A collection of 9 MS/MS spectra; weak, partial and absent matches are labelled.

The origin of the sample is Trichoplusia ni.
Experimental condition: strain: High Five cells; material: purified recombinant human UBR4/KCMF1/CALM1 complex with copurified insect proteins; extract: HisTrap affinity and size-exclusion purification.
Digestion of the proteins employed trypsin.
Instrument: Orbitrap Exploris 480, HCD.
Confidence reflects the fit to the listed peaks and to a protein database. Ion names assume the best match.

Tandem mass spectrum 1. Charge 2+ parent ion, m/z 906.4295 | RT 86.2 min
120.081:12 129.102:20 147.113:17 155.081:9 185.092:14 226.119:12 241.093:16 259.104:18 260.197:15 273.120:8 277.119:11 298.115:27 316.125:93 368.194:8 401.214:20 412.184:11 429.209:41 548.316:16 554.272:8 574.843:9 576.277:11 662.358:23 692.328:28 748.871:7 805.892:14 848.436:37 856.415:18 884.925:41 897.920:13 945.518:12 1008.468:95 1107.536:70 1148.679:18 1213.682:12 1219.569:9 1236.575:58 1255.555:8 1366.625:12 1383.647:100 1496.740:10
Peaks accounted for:
120.081 → imm(F)
129.102 → y1-H2O
147.113 → y1
241.093 → b3-H2O
259.104 → b3
277.119 → int. FE
298.115 → b4-H2O
316.125 → b4
401.214 → a5
429.209 → b5
548.316 → y5
554.272 → y9++
576.277 → b6
662.358 → y6
692.328 → y11++
748.871 → y12++
805.892 → y14++
848.436 → y7
856.415 → y15++
897.920 → parent-NH3++
1008.468 → y8
1107.536 → y9
1236.575 → y10
1366.625 → y11-NH3
1383.647 → y11
1496.740 → y12
Candidate: [Carbamyl]-GTGGIFEVC[Carbamidomethyl]WNSRGTK
How sure: very likely, 85%
Alternative assignments: -
Elemental formula: C77H118N24O25S
Bond coverage: 12 of 15
Source protein: F-box-like/WD repeat-containing protein TBL1XR1 (LOC113492719, A0A7E5VCX7)

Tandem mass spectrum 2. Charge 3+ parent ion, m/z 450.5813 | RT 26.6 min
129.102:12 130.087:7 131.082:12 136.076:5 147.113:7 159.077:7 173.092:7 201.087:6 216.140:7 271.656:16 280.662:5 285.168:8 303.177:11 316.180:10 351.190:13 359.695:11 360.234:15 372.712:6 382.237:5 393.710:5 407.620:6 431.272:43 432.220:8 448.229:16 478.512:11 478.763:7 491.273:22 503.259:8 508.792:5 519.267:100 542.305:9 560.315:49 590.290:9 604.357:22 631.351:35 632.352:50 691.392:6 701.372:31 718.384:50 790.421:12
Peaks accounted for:
129.102 → y1-H2O
130.087 → y1-NH3
131.082 → int. SA-CO
136.076 → imm(Y)
147.113 → y1
159.077 → int. SA
173.092 → int. AE-CO
201.087 → int. AE
216.140 → y4++
271.656 → y5-H2O++
280.662 → y5++
285.168 → b2
316.180 → y6++
351.190 → b6-H2O++
359.695 → y7++
360.234 → y3
431.272 → y4
448.229 → b3
491.273 → a4
519.267 → b4
542.305 → y5-H2O
560.315 → y5
604.357 → a5
631.351 → y6
632.352 → b5
701.372 → b6-H2O
718.384 → y7
790.421 → b7
Candidate: [Carbamidomethyl]-RAYALSAEAGRK
How sure: likely, 65%
Alternative assignments: -

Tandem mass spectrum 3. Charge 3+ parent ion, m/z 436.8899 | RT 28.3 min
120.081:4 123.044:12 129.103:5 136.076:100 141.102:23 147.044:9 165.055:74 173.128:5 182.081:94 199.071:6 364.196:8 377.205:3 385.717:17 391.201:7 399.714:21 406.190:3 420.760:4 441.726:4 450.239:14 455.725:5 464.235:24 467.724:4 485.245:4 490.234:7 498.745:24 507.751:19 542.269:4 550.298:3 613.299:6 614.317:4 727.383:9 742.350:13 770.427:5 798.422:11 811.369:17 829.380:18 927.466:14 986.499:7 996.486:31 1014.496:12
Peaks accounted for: none
Candidate: no peptide assigned

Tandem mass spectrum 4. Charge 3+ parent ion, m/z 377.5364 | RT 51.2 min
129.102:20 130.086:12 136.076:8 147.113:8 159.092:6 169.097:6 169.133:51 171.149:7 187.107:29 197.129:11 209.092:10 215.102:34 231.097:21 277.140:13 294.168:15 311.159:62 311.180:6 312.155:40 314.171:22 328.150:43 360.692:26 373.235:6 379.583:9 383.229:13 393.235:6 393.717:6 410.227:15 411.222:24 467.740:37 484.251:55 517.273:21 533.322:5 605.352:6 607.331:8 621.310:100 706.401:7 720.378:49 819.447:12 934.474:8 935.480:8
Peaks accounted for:
169.133 → a2
187.107 → int. VD-CO
197.129 → b2
215.102 → int. VD
231.097 → y2
294.168 → int. HR
311.159 → y5++
312.155 → b3
314.171 → int. VDV
328.150 → y3
360.692 → y6++
383.229 → a4
393.235 → int. VHR
393.717 → b7-NH3++
410.227 → y7++
411.222 → b4
467.740 → y8++
484.251 → y4
517.273 → y9++
621.310 → y5
720.378 → y6
819.447 → y7
934.474 → y8
935.480 → y8 13C
Candidate: PVDVVHRPPD
How sure: near certain, 99%
Alternative assignments: -
Elemental formula: C50H79N15O15
Bond coverage: 8 of 9
Source protein: Uncharacterized protein LOC113496134 (LOC113496134, A0A7E5VRY9)
Specificity: one end was not made by the enzyme

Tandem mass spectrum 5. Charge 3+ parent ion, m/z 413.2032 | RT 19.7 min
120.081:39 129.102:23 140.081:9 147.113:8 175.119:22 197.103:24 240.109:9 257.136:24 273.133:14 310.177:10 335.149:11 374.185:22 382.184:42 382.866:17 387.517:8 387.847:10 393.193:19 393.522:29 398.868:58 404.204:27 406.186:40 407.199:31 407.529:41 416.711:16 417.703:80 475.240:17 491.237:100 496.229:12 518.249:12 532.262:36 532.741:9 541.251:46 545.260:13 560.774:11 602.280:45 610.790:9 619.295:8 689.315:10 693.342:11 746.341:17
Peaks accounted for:
120.081 → imm(F)
175.119 → y1
240.109 → b2-NH3
257.136 → b2
273.133 → y4-NH3++
335.149 → y2
382.184 → y7++
404.204 → b3
406.186 → y3
407.199 → parent-H2O+++
407.529 → parent-NH3+++
416.711 → b8++
417.703 → y8++
475.240 → b4
491.237 → y9++
532.262 → b5
545.260 → y4-NH3
560.774 → y10-NH3++
619.295 → b6
689.315 → y6-NH3
746.341 → y7-NH3
Candidate: [Carbamyl]-GRFAGSGRAC[Carbamidomethyl]R
How sure: very likely, 90%
Alternative assignments: -
Elemental formula: C48H80N22O15S
Bond coverage: 8 of 10
Source protein: Ankyrin repeat domain-containing protein 17 isoform X1 (LOC113496677, A0A7E5VUF2)

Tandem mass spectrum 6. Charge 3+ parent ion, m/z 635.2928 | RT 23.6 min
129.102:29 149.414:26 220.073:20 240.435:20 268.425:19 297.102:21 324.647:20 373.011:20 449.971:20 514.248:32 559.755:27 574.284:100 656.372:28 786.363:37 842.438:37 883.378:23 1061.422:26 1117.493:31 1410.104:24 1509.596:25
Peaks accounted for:
129.102 → y1-H2O
574.284 → y5
656.372 → b5
786.363 → y7
842.438 → b7
883.378 → y8-H2O
1061.422 → y9
1117.493 → b9
Candidate: RKLEEGEC[Carbamidomethyl]DPDPSENK with an M+1 precursor
How sure: very likely, 90%
Alternative assignments: -
Elemental formula: C76H123N23O32S
Bond coverage: 4 of 15
Source protein: Chromodomain-helicase-DNA-binding protein 1 (LOC113496403, A0A7E5VSS0)

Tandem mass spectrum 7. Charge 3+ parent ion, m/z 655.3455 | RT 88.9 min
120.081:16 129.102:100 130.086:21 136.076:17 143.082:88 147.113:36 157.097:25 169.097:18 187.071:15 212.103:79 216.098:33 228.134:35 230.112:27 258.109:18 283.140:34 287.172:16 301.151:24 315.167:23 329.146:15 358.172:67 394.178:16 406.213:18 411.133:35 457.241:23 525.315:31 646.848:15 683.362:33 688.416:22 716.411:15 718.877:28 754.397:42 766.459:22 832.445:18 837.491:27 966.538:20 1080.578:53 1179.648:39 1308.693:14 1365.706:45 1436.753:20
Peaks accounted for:
129.102 → y1-H2O
130.086 → y1-NH3
143.082 → b1
147.113 → y1
157.097 → int. GV
187.071 → int. GE
212.103 → b2-H2O
216.098 → int. SAG
228.134 → int. AGV
230.112 → b2
258.109 → int. AGE
283.140 → b3-H2O
301.151 → b3
315.167 → int. SAGV
329.146 → int. AAGE
358.172 → b4
457.241 → b5
525.315 → y4
683.362 → y12++
718.877 → y13++
754.397 → y14++
766.459 → y6
832.445 → y16++
837.491 → y7
966.538 → y8
1080.578 → y9
1179.648 → y10
1308.693 → y11
1365.706 → y12
1436.753 → y13
Candidate: [Carbamyl]-VSAGVAAGEVNEALQHQIK
How sure: very likely, 90%
Alternative assignments: -
Elemental formula: C83H138N26O29
Bond coverage: 15 of 18
Source protein: Dynactin subunit 1 (LOC113492373, A0A7E5VBP3)

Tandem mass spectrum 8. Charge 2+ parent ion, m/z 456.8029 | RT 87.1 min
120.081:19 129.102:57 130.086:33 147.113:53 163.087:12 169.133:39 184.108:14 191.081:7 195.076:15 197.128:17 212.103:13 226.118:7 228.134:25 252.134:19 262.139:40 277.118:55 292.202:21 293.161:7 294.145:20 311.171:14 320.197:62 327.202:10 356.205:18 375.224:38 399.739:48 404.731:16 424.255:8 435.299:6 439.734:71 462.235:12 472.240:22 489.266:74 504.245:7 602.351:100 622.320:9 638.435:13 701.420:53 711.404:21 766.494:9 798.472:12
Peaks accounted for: none
Candidate: not identified

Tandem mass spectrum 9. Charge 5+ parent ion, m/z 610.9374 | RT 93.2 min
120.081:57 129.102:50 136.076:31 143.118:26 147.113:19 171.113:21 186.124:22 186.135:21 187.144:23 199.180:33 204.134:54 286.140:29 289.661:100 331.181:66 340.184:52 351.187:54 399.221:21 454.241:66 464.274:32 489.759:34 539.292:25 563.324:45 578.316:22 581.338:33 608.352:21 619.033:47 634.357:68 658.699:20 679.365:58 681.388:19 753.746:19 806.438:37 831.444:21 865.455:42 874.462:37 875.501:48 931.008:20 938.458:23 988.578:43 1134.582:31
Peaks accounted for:
129.102 → y1-H2O
136.076 → imm(Y)
143.118 → int. AV-CO
147.113 → y1
171.113 → int. AV
186.124 → y2-H2O
186.135 → a1
204.134 → y2
286.140 → int. DAV
289.661 → b4++
331.181 → b5-H2O++
340.184 → b5++
351.187 → b2
399.221 → int. IDAV
454.241 → b7++
464.274 → b3
489.759 → b8++
539.292 → b9++
563.324 → y11++
578.316 → b4
634.357 → y6
658.699 → y19+++
679.365 → b5
753.746 → y22+++
806.438 → b22+++
865.455 → b15++
874.462 → y17++
875.501 → y9
931.008 → y18++
988.578 → y10
Candidate: [Carbamidomethyl]-RHINTIDAVLISHSDPVHLGALPYAVGK
How sure: likely, 65%
Alternative assignments: RH[Carbamidomethyl]INTIDAVLISHSDPVHLGALPYAVGK (long shot, 10%)
The peaks do not settle the modification site.